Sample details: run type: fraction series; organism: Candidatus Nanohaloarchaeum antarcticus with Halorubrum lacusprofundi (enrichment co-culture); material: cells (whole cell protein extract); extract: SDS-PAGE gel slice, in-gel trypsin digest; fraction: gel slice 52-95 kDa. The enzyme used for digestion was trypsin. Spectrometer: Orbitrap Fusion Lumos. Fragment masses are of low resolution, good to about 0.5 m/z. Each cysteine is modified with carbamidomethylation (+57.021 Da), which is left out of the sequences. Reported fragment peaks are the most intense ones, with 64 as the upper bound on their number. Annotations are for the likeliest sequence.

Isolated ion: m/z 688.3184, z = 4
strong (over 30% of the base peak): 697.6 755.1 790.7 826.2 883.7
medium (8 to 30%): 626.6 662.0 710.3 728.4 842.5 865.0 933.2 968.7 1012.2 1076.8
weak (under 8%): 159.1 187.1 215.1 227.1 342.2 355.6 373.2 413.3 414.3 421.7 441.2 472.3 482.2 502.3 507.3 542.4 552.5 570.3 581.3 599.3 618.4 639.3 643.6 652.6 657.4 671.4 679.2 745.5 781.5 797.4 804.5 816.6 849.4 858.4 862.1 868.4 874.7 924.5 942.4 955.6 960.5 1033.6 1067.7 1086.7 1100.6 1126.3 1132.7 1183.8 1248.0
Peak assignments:
- y9++, 626.6
- y10++ +A, 662.0
- y11++ +A, 697.6
- y12++ +D, 755.1
- y13++ +A, 790.7
- y14++ +A, 826.2
- y15++ +D, 883.7
- y16++ +V, 933.2
- y17++ +A, 968.7
- y18++ +S, 1012.2
- y19++ +E, 1076.8
- y20++ +V, 1126.3
- y21++ +D, 1183.8
- y22++ +E, 1248.0
- y23+++ +P, 865.0
- b6+, 599.3
- b7+ +E, 728.4
- b11+, 1100.6
- b5-H2O+, 482.2
- b6-H2O+, 581.3
- b7-H2O+, 710.3
- b8-H2O+, 797.4
- b9-H2O+, 868.4
Top candidate: GTPEDVESAVDAADAAFEEWRELSR, firm
PTMs: none; Monoisotopic mass: 2749.2467 Da; Mass error: -0.8 ppm